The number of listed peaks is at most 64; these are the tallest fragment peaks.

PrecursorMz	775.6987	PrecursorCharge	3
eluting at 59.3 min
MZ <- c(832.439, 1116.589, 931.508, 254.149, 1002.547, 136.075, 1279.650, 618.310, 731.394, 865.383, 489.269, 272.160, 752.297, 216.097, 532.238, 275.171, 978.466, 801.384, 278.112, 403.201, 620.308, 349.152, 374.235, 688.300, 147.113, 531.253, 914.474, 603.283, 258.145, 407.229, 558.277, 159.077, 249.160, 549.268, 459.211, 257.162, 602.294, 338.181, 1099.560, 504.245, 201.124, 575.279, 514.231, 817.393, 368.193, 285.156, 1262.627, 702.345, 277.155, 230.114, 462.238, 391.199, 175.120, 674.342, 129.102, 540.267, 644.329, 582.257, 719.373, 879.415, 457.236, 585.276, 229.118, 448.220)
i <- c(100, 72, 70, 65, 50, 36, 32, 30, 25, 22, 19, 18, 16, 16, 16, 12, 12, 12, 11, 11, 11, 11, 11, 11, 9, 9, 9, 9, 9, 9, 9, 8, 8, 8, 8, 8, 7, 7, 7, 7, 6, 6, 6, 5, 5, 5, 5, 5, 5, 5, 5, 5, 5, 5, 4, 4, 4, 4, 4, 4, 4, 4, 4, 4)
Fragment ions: 865.383 is y7, 752.297 is y6, 216.097 is b2, 978.466 is y8, 801.384 is y7-CH4SO, 403.201 is y3, 688.300 is y6-CH4SO, 914.474 is y8-CH4SO, 817.393 is b7, 175.120 is y1
Suggested sequence: SQMQTQISETNVILSM[Oxidation]DNNR
Certainty: 90%
Other contenders: none in contention
Modifications: oxidation on M16
Molecular formula: C92H157N29O37S2
Theoretical neutral mass: 2324.0737 Da
Explained intensity: 13%
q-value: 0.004
Protein match: Keratin, type II cytoskeletal 1 (KRT1, P04264)
Position in protein: 324-343
Measured neutral mass: 2324.074 Da
Residues the ladder does not order: S1-Q2, M3-I7, S8-V12, S15-D17

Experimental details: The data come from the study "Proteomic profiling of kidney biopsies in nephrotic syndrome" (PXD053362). The sample is from Homo sapiens. Kidney biopsies from children and adults with idiopathic nephrotic syndrome, classified as minimal change disease or focal segmental glomerulosclerosis across three age groups, were laser-microdissected into glomeruli and tubulointerstitium and analysed by label-free proteomics. The aim was to find proteomic patterns related to histological pattern and age. Conditions of this sample: material: laser-microdissected kidney biopsy tissue (FFPE); clinical group: idiopathic nephrotic syndrome. Proteins were digested with trypsin. Data were collected with HCD fragmentation on Orbitrap Exploris 480.